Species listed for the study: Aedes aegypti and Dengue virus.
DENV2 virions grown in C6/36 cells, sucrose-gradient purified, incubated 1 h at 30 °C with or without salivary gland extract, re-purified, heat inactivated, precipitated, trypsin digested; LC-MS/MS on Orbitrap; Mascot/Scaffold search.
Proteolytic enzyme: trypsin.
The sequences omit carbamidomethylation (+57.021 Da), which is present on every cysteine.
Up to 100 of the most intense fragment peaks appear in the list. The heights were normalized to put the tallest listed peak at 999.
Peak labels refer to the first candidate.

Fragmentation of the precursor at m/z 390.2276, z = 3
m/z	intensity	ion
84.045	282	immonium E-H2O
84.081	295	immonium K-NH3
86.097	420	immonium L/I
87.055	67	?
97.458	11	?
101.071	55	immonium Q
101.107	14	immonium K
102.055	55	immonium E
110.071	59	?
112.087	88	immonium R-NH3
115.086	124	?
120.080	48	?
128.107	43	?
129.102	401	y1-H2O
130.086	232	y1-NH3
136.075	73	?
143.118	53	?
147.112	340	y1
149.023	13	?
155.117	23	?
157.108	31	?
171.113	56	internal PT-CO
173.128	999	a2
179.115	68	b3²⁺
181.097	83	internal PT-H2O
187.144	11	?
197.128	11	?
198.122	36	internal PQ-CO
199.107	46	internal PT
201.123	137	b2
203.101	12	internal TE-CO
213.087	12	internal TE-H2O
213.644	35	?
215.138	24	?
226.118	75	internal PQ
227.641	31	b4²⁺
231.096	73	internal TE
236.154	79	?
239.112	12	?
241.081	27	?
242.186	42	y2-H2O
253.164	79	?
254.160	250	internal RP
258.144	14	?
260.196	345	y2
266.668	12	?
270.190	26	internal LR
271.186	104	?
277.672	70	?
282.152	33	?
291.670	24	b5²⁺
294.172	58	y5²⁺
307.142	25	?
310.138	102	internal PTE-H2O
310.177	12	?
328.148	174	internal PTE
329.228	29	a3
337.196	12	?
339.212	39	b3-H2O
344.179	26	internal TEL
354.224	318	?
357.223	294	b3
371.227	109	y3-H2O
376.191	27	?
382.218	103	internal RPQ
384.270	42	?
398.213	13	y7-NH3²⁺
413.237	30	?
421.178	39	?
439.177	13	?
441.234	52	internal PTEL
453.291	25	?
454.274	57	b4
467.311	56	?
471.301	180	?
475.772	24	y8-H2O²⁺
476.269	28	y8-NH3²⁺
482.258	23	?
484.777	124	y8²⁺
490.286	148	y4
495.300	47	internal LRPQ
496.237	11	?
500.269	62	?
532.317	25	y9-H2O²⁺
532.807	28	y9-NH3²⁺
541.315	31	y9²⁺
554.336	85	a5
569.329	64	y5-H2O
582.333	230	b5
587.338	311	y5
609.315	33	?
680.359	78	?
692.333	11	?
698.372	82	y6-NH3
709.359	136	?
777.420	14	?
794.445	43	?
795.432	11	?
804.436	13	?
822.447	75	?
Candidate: SLRPQPTELK (prob. 0.99)
Modifications: none
Theoretical neutral mass: 1167.6612 Da
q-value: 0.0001